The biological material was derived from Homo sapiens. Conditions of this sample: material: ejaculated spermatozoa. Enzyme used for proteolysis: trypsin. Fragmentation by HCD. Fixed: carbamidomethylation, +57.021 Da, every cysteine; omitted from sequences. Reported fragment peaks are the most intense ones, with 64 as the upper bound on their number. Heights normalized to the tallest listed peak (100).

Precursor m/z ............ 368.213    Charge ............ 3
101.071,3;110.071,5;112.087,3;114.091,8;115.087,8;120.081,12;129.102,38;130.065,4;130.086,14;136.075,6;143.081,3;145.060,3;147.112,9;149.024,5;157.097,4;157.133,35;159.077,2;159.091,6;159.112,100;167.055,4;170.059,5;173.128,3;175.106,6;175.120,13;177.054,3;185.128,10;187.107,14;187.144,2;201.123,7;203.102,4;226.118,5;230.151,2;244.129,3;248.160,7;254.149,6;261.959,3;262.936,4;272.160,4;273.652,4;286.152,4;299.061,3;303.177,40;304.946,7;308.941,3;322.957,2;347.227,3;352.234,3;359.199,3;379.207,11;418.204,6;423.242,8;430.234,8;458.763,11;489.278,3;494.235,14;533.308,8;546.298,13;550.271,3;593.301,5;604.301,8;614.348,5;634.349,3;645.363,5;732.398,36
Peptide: SVAISVKDQR
Probability correct: 99%
Alternatives: n/a
Share of listed intensity explained: 55% | Organism: Homo sapiens
Matched peaks: 159.112: a(2); 303.177: y(2); 732.398: y(6); 157.133: internal-AI-28; 187.107: b(2); 546.298: y(4); 175.120: y(1); 458.763: y(8)^2; 185.128: internal-AI; 423.242: y(7)^2; 201.123: internal-IS; 418.204: y(3); 254.149: internal-AIS-18; 645.363: y(5); 272.160: internal-AIS; 286.152: y(2)-17; 273.652: y(4)^2; 173.128: internal-IS-28; 244.129: internal-KD; 101.071: Imm-Q; 112.087: Imm-R-17; 230.151: a(3)